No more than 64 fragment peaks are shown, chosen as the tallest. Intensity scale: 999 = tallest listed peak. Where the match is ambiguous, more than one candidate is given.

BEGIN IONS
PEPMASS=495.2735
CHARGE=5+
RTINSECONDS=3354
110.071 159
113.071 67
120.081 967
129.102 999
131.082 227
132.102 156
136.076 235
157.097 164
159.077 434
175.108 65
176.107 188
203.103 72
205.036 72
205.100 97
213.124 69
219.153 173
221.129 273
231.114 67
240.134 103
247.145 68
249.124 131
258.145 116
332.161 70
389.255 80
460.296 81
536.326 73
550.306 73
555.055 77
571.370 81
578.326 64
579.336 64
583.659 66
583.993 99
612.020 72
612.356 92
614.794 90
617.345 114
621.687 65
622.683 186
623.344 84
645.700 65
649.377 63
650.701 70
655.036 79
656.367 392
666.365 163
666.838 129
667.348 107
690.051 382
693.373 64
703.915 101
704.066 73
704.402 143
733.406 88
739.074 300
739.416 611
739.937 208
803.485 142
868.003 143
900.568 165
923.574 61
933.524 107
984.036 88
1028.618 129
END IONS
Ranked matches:
#1 TGVFTTMEKAGAHLQGGAKRVIIS	very likely
PTMs: none
Chemical formula: C108H182N32O32S
Monoisotopic mass: 2471.3319 Da
Precursor mass error: -0.3 ppm
Share of listed intensity explained: 57%
Bond coverage: 10 of 23
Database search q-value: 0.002
Protein match: Glyceraldehyde-3-phosphate dehydrogenase (GAPDH, P04406)
Taxon: Homo sapiens
Measured neutral mass: 2471.331 Da
Assigned peaks: [(900.568, "y9"), (1028.618, "y10 +Q"), (703.915, "y14++"), (803.485, "y16++ +KA"), (868.003, "y17++ +E"), (933.524, "y18++ +M"), (622.683, "y18+++"), (656.367, "y19+++ +T"), (690.051, "y20+++ +T"), (739.074, "y21+++ +F"), (159.077, "b2 +TG"), (258.145, "b3 +V"), (240.134, "b3-H2O"), (131.082, "a2"), (129.102, "internal GV-CO"), (157.097, "internal GV"), (175.108, "internal TT-CO"), (203.103, "internal TT"), (221.129, "internal FT-CO"), (231.114, "internal FT-H2O"), (247.145, "internal VF"), (249.124, "internal FT"), (110.071, "Imm-H"), (120.081, "Imm-F")]

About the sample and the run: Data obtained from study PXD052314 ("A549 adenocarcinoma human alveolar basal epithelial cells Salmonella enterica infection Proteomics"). Species listed for the study: Escherichia coli and Homo sapiens. The sample: strain: A549; material: cells. No protease was used to prepare these peptides. For these measurements the instrument was Orbitrap Exploris 480 and fragmentation was done by HCD.